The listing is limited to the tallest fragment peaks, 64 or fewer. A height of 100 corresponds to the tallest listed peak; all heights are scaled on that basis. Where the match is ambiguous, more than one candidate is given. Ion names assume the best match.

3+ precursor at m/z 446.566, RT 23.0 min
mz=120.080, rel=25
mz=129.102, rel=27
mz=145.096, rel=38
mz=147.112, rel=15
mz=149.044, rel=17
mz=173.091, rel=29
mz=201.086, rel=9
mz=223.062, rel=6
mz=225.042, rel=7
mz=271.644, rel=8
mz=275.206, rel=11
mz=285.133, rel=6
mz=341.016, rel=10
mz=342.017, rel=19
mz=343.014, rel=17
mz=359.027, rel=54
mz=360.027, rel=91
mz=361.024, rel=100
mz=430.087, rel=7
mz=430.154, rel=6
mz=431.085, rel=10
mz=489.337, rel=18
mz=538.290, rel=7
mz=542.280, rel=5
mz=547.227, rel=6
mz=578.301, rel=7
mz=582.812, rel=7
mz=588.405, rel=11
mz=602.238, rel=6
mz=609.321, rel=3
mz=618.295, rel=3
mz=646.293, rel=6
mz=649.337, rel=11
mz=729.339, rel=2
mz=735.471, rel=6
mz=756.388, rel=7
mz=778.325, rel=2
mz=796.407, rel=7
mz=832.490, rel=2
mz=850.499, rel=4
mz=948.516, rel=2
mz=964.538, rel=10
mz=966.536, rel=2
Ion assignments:
  578.30 y5
  649.34 y6
  796.41 y7
  542.28 b5
  271.64 b5²⁺
  120.08 imm. F
Sequences that fit:
#1 HLGPHFAAQGFR [90%]
Monoisotopic mass: 1336.6789 Da | Bonds covered: 3 of 11 | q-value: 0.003 | Protein: Hydrolase, alpha/beta fold family protein (MSMEG_1998, A0QTX4) | Organism: Mycolicibacterium smegmatis | Precursor neutral mass: 1336.676 Da
Probable second peptide in the scan: TAAENDFVTLKK (3+, m/z 446.24): y1 147.11, b2 173.09, y2 275.21, y4 489.34, y5 588.41, b6 602.24, y6 735.47, y7 850.50, y8 964.54

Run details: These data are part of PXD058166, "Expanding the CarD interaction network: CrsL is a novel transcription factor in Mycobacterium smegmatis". The specimen is from Mycolicibacterium smegmatis. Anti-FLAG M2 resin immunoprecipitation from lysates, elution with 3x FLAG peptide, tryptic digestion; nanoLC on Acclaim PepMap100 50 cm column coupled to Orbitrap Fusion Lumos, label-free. Proteins were subjected to digestion with trypsin. Acquired on Orbitrap Fusion Lumos with HCD.